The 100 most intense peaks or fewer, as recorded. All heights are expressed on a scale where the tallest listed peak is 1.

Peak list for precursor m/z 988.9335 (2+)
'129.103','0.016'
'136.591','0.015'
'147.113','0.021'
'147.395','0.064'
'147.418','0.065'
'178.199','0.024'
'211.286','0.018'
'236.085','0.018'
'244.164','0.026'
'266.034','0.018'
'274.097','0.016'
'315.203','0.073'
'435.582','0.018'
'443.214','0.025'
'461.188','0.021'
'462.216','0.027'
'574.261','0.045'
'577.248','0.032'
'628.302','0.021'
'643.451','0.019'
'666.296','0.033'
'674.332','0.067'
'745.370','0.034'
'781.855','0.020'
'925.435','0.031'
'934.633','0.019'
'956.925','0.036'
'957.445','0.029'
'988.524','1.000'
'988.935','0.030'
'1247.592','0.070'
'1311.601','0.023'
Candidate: KFM(+15.99)QDPM(+15.99)EVYVDDEAK [probable, 90%]
Modifications: oxidation on M3 and oxidation on M7
Formula: C85H129N19O31S2
Theoretical neutral mass: 1975.8543 Da
Matched intensity: 13%
Bond coverage: 4 of 15
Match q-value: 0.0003
Protein: RNA helicase (LOC118274820, A0A2H1VKS8)
Protein positions: 239-254
Organism: Spodoptera frugiperda
Ion assignments:
129.103,y1-H2O
147.113,y1
462.216,y4
577.248,y5
666.296,b5
988.935,parent^2
1247.592,y11-CH4SO
1311.601,y11

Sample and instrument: Organisms in this study: Spodoptera frugiperda and Trichoplusia ni. Sample details: strain: High Five; material: cells; extract: tryptic peptides, high pH reversed-phase prefractionated; method: MaxQuant Andromeda peak list, HCD FTMS. Cleavage enzyme: trypsin. The software merged each recognised isotope cluster into one peak at charge 1.